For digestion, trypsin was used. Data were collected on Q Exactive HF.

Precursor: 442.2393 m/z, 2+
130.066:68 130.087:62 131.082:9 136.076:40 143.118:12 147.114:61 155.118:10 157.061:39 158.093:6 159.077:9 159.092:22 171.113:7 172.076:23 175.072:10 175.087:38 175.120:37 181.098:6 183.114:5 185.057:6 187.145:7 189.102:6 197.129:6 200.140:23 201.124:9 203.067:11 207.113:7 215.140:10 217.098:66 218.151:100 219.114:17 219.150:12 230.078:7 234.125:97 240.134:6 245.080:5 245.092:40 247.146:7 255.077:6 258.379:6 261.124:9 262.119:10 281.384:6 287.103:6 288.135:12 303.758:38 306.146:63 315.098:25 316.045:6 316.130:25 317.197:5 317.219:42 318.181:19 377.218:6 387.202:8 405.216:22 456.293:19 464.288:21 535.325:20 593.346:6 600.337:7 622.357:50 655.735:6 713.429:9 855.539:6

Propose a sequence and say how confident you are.
- NFSAFVAK (firm)

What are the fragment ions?
ion	m/z
y1-NH3+	130.087
y1+	147.114
y2-H2O+	200.140
y2-NH3+	201.124
y2+	218.151
a2+	234.125
b2-NH3+	245.092
b2+	262.119
internal-FSA-H2O	288.135
internal-FSA	306.146
y3+	317.219
internal-AFV	318.181
internal-SAFV	405.216
y4+	464.288
y5+	535.325
y6+	622.357

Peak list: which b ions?
b2.

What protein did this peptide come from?
Albumin (ALB, P35747), residues 573 to 580.

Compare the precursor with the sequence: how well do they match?
By calculation the m/z is 442.2373, which means an error of +4.6 ppm.

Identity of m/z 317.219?
m/z 317.219 is y3+: the last 3 residues (VAK), charge 1+.